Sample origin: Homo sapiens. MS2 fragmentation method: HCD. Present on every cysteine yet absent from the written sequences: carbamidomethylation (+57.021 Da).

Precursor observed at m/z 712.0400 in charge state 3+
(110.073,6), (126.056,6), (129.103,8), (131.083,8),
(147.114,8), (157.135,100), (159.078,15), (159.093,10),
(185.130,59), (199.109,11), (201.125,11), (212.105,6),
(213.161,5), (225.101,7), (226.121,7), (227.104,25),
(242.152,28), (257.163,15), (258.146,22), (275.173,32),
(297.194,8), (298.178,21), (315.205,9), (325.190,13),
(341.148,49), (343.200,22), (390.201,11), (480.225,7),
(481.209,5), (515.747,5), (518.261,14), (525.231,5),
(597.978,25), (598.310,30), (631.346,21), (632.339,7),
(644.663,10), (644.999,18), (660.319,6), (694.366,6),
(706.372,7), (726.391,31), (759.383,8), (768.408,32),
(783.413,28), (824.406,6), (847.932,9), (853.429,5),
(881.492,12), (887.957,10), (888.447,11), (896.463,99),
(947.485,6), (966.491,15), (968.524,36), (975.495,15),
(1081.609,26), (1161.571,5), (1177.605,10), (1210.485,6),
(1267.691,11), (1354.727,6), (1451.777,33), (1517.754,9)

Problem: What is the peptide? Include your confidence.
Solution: ALGTPENPSWLSLHLQDQK
Confidence: 0.99

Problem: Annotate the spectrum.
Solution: 110.073 = Imm-H, 129.103 = y1-H2O, 131.083 = int(GT-CO), 147.114 = y1, 157.135 = a2, 159.078 = int(GT), 159.093 = Imm-W, 185.130 = b2, 199.109 = int(TP), 201.125 = int(LS), 212.105 = int(NP), 227.104 = int(PE), 242.152 = b3, 257.163 = y2-H2O, 258.146 = y2-NH3, 275.173 = y2, 315.205 = a4, 325.190 = b4-H2O, 341.148 = int(PEN), 343.200 = b4, 390.201 = y3, 518.261 = y4, 525.231 = int(PENPS), 631.346 = y5, 706.372 = precursor-NH3³⁺, 726.391 = y12²⁺, 768.408 = y6, 783.413 = y13²⁺, 847.932 = y14²⁺, 881.492 = y7, 887.957 = y15-NH3²⁺, 896.463 = y15²⁺, 966.491 = y17-H2O²⁺, 968.524 = y8, 975.495 = y17²⁺, 1081.609 = y9, 1267.691 = y10, 1354.727 = y11, 1451.777 = y12